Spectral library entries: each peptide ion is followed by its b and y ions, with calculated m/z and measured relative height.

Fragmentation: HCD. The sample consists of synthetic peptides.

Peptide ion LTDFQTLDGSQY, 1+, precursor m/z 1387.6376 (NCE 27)
215.139	13	b2
310.140	21	y2
330.166	40	b3
397.172	6	y3
454.193	6	y4
477.234	29	b4
605.293	98	b5
682.304	53	y6
706.341	100	b6
783.352	61	y7
819.425	60	b7
911.411	20	y8
934.452	78	b8
991.473	27	b9
1058.479	9	y9
1078.505	37	b10
1206.564	17	b11

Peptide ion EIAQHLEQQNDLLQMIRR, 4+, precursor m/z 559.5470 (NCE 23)
175.119	1	y1
243.134	7	b2
290.148	2	b5^2
352.205	1	y5^2
386.885	4	y9^3
408.747	10	y6^2
429.571	5	y10^3
465.289	23	y7^2
472.258	10	y11^3
475.241	4	b8^2
515.272	1	y12^3
522.803	35	y8^2
552.966	4	y13^3
575.345	4	y4
579.289	5	b5
579.824	88	y9^2
598.653	22	y14^3
641.339	16	y15^3
643.854	50	y10^2
665.018	100	y16^3
702.713	2	y17^3
707.883	25	y11^2
772.404	5	y12^2
828.946	3	y13^2
897.476	2	y14^2

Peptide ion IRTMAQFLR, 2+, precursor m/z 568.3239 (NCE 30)
175.119	100	y1
270.192	20	b2
288.203	13	y2
351.192	5	b6^2
371.240	4	b3
424.726	8	b7^2
435.271	4	y3
511.782	19	y8^2
563.330	10	y4
573.318	9	b5
634.367	18	y5
701.376	39	b6
765.408	20	y6
848.445	45	b7
866.455	83	y7
961.529	39	b8

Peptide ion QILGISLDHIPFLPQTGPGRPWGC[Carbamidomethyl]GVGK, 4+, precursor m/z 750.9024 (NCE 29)
147.113	5	y1
204.134	10	y2
242.150	23	b2
355.234	4	b3
412.255	2	b4
489.274	9	b9^2
518.593	32	y15^3
556.288	4	y16^3
577.276	3	y6
585.795	4	y11^2
614.306	8	y12^2
637.661	16	y18^3
664.830	16	y13^2
721.042	2	y20^3
728.859	6	y14^2
759.385	3	y21^3
777.386	88	y15^2
826.090	22	y23^3
833.928	11	y16^2
860.408	4	y8
863.785	5	y24^3
882.792	20	y25^3
907.462	4	y17^2
920.487	32	y26^3
955.988	100	y18^2
977.541	6	b9
1012.530	8	y19^2
1553.764	3	y15

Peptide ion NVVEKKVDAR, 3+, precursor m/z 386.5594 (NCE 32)
175.119	14	y1
214.119	5	b2
246.156	100	y2
294.677	3	y5^2
358.724	13	y6^2
361.183	20	y3
423.246	6	y7^2
460.251	31	y4
472.780	27	y8^2
522.314	5	y9^2
588.346	43	y5
716.441	20	y6
845.484	8	y7

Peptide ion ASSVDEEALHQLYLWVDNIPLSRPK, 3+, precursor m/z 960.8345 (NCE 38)
147.113	2	y1
159.076	5	b2
246.108	2	b3
349.221	10	y6^2
400.267	11	y3
487.299	12	y4
584.267	2	b11^2
600.383	7	y5
640.810	2	b12^2
697.436	100	y6
789.326	3	b8
810.520	8	y7
924.562	21	y8
1138.658	13	y10
1167.528	10	b11
1280.612	9	b12
1324.737	8	y11
1437.821	3	y12
1443.675	6	b13
1556.759	6	b14
1600.885	2	y13
1713.969	2	y14

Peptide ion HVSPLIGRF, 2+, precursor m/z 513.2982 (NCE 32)
166.086	27	y1
237.135	47	b2
322.187	5	y2
324.167	5	b3
702.430	22	y6
789.462	100	y7
888.530	29	y8

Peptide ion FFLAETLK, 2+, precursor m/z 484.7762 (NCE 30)
147.113	5	y1
260.197	6	y2
295.144	29	b2
337.708	1	y6^2
361.245	9	y3
408.228	2	b3
411.242	1	y7^2
490.287	7	y4
561.324	35	y5
674.408	100	y6
821.477	27	y7

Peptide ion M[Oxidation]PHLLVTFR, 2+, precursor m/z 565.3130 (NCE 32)
175.119	9	y1
245.095	5	b2
322.187	1	y2
382.154	5	b3
423.235	6	y3
443.269	100	y7^2
491.795	9	y8^2
495.238	2	b4
522.303	13	y4
608.323	1	b5
635.388	58	y5
707.391	1	b6
748.472	49	y6
885.531	25	y7
982.583	4	y8

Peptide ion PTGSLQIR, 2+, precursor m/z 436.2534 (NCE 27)
175.119	5	y1
199.108	21	b2
256.129	1	b3
288.203	2	y2
308.692	1	y5^2
343.161	2	b4
387.727	2	y7^2
416.262	4	y3
456.245	1	b5
529.346	6	y4
584.304	1	b6
616.378	8	y5
673.399	94	y6
697.388	1	b7
774.447	100	y7

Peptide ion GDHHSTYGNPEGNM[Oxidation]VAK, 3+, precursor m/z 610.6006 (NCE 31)
147.113	8	y1
218.150	5	y2
310.115	4	b3
399.662	5	b7^2
428.173	10	b8^2
431.210	100	y8^2
447.173	7	b4
485.194	30	b9^2
533.720	3	b10^2
534.206	9	b5
635.318	42	y6
764.361	24	y7
798.317	8	b7
855.338	16	b8
861.413	44	y8
969.381	36	b9

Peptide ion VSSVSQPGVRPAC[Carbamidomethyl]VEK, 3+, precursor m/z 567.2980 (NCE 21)
147.113	1	y1
187.108	27	b2
274.140	2	b3
276.155	1	y2
373.208	2	b4
430.226	1	y7^2
460.240	1	b5
508.271	1	y9^2
535.254	1	y4
556.798	13	y10^2
588.299	1	b6
620.827	6	y11^2
664.343	52	y12^2
703.344	1	y6
713.877	16	y13^2
757.393	100	y14^2
777.391	1	b15^2
800.909	49	y15^2
1112.588	1	y10

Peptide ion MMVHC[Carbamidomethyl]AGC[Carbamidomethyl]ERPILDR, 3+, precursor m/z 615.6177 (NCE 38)
175.119	74	y1
263.088	34	b2
290.146	4	y2
307.187	2	y5^2
385.238	7	y6^2
403.230	3	y3
449.759	2	y7^2
499.216	5	b4
558.285	11	y9^2
593.803	38	y10^2
613.367	29	y5
673.819	100	y11^2
730.283	2	b6
742.348	53	y12^2
791.883	21	y13^2
857.403	8	y14^2

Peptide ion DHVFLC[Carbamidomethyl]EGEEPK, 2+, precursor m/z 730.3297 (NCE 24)
147.113	1	y1
244.166	36	y2
253.093	100	b2
352.162	89	b3
373.208	5	y3
481.218	2	y8^2
499.230	23	b4
502.251	2	y4
544.229	1	b9^2
554.753	1	y9^2
559.272	8	y5
604.287	1	y10^2
608.751	1	b10^2
612.314	16	b5
672.816	23	y11^2
688.315	6	y6
772.345	4	b6
848.345	26	y7
901.387	5	b7
958.409	1	b8
961.430	27	y8
1087.451	6	b9
1108.498	81	y9
1207.566	43	y10
1216.494	19	b10
1313.547	1	b11